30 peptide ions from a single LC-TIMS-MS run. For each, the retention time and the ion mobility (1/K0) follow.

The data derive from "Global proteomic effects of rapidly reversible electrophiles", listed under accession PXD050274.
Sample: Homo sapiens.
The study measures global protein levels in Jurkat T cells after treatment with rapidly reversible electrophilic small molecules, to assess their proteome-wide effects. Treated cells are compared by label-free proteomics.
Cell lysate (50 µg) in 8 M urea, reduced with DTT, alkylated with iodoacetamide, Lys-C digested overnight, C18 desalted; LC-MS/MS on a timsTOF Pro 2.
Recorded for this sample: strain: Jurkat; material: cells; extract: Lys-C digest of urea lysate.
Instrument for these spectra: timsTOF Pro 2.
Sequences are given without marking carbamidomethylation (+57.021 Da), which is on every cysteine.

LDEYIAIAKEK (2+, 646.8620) RT 26.9 min; 1/K0 = 0.976
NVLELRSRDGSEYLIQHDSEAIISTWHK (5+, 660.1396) RT 36.6 min; 1/K0 = 0.888
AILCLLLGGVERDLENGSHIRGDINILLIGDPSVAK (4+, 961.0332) RT 53.2 min; 1/K0 = 1.069
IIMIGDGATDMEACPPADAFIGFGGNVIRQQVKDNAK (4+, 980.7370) RT 44.3 min; 1/K0 = 1.147
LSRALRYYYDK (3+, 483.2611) RT 22.2 min; 1/K0 = 0.753
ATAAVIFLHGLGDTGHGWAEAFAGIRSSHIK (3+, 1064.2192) RT 42.3 min; 1/K0 = 1.229
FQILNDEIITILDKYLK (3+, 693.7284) RT 55.7 min; 1/K0 = 0.944
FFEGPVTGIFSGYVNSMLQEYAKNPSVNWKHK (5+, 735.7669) RT 49.3 min; 1/K0 = 0.921
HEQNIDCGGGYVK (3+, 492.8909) RT 18.6 min; 1/K0 = 0.755
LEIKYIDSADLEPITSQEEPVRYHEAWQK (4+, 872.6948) RT 35.8 min; 1/K0 = 1.036
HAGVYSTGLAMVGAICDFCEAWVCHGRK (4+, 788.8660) RT 46.2 min; 1/K0 = 0.965
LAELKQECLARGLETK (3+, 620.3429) RT 26.3 min; 1/K0 = 0.894
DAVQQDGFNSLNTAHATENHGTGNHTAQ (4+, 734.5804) RT 23.3 min; 1/K0 = 0.918
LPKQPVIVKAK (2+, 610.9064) RT 19.6 min; 1/K0 = 0.916
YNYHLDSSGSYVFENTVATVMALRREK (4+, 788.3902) RT 42.8 min; 1/K0 = 0.970
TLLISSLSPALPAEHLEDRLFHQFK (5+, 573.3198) RT 44.2 min; 1/K0 = 0.853
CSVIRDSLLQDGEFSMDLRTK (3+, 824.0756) RT 36.3 min; 1/K0 = 1.018
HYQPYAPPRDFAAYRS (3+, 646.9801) RT 26.2 min; 1/K0 = 0.880
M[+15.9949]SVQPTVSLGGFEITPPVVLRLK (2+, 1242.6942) RT 46.0 min; 1/K0 = 1.265
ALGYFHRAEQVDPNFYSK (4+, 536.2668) RT 29.3 min; 1/K0 = 0.816
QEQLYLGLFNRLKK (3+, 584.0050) RT 35.6 min; 1/K0 = 0.798
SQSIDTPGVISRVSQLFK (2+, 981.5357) RT 42.4 min; 1/K0 = 1.245
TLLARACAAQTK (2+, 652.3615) RT 19.9 min; 1/K0 = 0.958
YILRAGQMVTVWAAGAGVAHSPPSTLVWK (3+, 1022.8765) RT 42.1 min; 1/K0 = 1.228
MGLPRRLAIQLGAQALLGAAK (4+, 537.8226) RT 39.6 min; 1/K0 = 0.780
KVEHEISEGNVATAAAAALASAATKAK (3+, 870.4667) RT 35.6 min; 1/K0 = 1.121
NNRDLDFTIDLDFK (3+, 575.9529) RT 40.2 min; 1/K0 = 0.786
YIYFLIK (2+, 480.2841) RT 40.4 min; 1/K0 = 0.792
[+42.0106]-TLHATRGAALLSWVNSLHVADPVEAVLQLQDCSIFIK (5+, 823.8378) RT 55.6 min; 1/K0 = 0.983
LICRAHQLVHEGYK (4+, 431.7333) RT 18.4 min; 1/K0 = 0.756